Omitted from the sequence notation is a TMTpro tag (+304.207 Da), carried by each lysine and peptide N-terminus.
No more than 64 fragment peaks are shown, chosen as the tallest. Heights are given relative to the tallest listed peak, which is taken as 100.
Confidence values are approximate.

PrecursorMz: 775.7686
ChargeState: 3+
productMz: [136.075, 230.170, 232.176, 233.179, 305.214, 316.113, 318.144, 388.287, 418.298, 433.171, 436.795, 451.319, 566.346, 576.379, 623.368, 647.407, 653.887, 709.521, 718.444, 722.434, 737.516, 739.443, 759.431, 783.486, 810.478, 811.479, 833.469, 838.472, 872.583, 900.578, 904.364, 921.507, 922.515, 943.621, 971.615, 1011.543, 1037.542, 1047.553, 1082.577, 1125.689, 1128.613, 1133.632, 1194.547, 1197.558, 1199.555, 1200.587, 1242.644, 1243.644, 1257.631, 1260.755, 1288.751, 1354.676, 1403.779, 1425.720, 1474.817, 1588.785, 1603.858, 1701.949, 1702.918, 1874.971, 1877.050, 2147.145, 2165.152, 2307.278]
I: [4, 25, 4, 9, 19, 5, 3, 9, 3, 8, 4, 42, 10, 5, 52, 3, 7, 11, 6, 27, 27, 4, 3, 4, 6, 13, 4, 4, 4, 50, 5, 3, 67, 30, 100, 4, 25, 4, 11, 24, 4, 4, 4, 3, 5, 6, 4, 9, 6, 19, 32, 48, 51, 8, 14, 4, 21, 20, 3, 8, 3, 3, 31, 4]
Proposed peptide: KYAPGYN[Deamidated]AEVGDK 99%
Chemical formula: C87[13C]21H168N18[15N]6O31; Error: +0.2 ppm; Intensity explained: 76%; Cleavages seen: 12 of 12; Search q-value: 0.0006; Protein match: NADH dehydrogenase [ubiquinone] 1 alpha subcomplex subunit 10, mitochondrial (Ndufa10, Q99LC3); Residues the ladder does not order: none
Peak labels: {"y1": 451.319, "y2": 566.346, "y3": 623.368, "y4": 722.434, "y6": 922.515, "y7": 1037.542, "y9": 1257.631, "y10": 1354.676, "y11": 1425.720, "y12": 1588.785, "b1": 737.516, "b2": 900.578, "b3": 971.615, "b5": 1125.689, "b6": 1288.751, "b7": 1403.779, "b8": 1474.817, "b9": 1603.858, "b10": 1702.918, "b12": 1874.971, "y5-H2O": 833.469, "a1": 709.521, "a2": 872.583, "a3": 943.621, "a6": 1260.755, "N[Deamidated]AE internal": 316.113, "PGY internal": 318.144, "PGYN[Deamidated] internal": 433.171, "immonium Y": 136.075, "intact tag": 305.214}

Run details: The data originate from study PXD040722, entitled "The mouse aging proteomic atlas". The material is from Mus musculus. Sample conditions: strain: C57BL/6J; genotype: wild type; mixed in run: ages 6, 15, 24 and 30 months. Proteolytic enzyme: trypsin. Measurements were performed with Orbitrap Fusion Lumos as the instrument.